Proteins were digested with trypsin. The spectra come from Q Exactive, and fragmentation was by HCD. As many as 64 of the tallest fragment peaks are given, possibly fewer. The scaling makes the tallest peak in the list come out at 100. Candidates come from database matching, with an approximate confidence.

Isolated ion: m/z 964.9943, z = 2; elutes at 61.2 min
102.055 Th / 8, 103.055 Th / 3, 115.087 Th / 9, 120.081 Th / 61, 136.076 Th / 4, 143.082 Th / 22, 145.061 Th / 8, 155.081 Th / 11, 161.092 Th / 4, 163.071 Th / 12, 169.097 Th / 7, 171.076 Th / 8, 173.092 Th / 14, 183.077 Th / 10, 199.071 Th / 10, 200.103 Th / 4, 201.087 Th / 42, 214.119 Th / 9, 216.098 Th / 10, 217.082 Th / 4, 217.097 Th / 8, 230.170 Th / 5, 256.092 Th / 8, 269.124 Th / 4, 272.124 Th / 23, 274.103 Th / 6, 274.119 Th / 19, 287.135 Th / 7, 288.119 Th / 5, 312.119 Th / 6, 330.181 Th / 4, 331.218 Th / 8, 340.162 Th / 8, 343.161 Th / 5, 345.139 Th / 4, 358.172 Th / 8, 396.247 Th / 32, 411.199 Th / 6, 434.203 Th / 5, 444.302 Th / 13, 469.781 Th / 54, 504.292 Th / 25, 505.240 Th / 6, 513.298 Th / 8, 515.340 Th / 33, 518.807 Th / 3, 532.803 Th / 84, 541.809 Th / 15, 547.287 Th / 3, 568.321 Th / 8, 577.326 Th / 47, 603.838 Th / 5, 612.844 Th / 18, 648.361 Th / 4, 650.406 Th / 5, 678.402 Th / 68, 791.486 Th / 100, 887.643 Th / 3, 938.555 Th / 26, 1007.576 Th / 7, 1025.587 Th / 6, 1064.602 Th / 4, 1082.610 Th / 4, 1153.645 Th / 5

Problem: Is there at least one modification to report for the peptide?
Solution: Yes. Modification(s): a TMT 6/10/11-plex tag on the N-terminus.

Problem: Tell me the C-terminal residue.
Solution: G, that is, glycine.

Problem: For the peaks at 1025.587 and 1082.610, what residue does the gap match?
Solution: The separation is 57.023, consistent with glycine (G) at residue mass 57.021.

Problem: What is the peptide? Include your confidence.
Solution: [+229.1629]-TLAYLFSGAAAAAEAESG
Confidence in the match: very strong, 99%

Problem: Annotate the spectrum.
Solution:
| m/z | ion |
|---|---|
| 163.07 | y2+ +SG |
| 331.22 | b1+ +[+229.1629]-T |
| 444.30 | b2+ +L |
| 515.34 | b3+ +A |
| 678.40 | b4+ +Y |
| 791.49 | b5+ +L |
| 938.56 | b6+ +F |
| 1025.59 | b7+ +S |
| 1082.61 | b8+ +G |
| 1153.65 | b9+ +A |
| 145.06 | y2-H2O+ |
| 274.10 | y3-H2O+ |
| 345.14 | y4-H2O+ |
| 1007.58 | b7-H2O+ |
| 1064.60 | b8-H2O+ |
| 650.41 | a4+ |
| 200.10 | internal GAA |
| 214.12 | internal AAA |
| 216.10 | internal SGA |
| 272.12 | internal AAE |
| 287.14 | internal SGAA |
| 288.12 | internal AES |
| 343.16 | internal AAAE |
| 102.06 | imm. E |
| 120.08 | imm. F |
| 136.08 | imm. Y |
| 230.17 | cleaved tag |

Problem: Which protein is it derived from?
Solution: Myosin-1 (Myh1, Q5SX40), residues 619 to 636.